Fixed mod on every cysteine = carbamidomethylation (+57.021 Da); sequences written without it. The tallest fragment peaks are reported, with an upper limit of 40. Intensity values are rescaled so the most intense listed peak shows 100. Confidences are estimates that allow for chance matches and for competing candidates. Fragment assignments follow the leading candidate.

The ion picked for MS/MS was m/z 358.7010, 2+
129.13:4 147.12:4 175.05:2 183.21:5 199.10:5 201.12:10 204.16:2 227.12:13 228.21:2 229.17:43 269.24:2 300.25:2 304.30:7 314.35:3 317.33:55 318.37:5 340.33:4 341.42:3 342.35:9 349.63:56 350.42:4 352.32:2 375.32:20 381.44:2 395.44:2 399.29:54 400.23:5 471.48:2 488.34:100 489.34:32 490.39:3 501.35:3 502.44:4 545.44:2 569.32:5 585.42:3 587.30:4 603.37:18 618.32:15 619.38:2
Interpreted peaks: 147.12 [y_1 +K]; 204.16 [y_2 +G]; 375.32 [y_4 +GN]; 488.34 [y_5 +L]; 229.17 [b_2 +DL]; 342.35 [b_3 +L]; 399.29 [b_4 +G]; 129.13 [y_1-18]; 300.25 [y_3-18]; 201.12 [a_2]; 314.35 [a_3]; 349.63 [precursor-18^2]; 400.23 [b_4 isotope]; 489.34 [y_5 isotope]
Peptide call: DLLGNGK (confidence 98%)
Calculated monoisotopic mass: 715.3865 Da | Precursor error: +1.4 ppm | Matched intensity: 66% | Cleavages seen: 5 of 6 | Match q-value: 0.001 | Source protein: Glucose 1,6-bisphosphate synthase (Pgm2l1, Q8CAA7) | Species: Mus musculus | Neutral mass: 715.387 Da

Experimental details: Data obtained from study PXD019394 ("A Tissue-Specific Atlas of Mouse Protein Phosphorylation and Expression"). The sample material stems from Mus musculus. Proteolysis: trypsin. Acquisition details: instrument LTQ Orbitrap, fragmentation CID. MS2 resolution: low (0.5 m/z tolerance).